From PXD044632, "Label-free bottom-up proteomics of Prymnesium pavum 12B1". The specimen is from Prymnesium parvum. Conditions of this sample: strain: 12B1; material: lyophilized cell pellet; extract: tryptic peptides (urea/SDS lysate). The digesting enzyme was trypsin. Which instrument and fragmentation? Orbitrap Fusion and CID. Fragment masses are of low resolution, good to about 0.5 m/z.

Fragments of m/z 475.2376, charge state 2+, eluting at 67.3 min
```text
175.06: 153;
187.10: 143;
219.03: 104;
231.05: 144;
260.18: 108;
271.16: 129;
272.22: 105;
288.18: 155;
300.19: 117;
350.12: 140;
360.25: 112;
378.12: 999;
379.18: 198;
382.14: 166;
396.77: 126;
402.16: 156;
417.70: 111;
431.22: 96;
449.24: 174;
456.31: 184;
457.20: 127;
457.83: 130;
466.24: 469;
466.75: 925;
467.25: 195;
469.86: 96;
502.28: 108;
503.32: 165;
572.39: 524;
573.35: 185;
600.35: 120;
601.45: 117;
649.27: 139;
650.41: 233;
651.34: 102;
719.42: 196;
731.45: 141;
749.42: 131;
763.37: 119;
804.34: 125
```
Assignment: DDFVANLR (98%)
Modified residues: none
Formula: C41H64N12O14
Error: -6.2 ppm
Bond coverage: 6 of 7
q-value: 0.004
Observed mass: 948.461 Da
Order not fixed by the main ion series: V4-A5
Assigned peaks: y1 (175.06), b2 (231.05), y2-NH3 (271.16), y2 (288.18), a3 (350.12), y6^2 or b3-H2O (360.25), b3 (378.12), b3+i (379.18), y3 (402.16), y7^2 (417.70), a4 (449.24), p-H2O^2 (466.24), y5 (572.39), y5+i (573.35), y6 (719.42)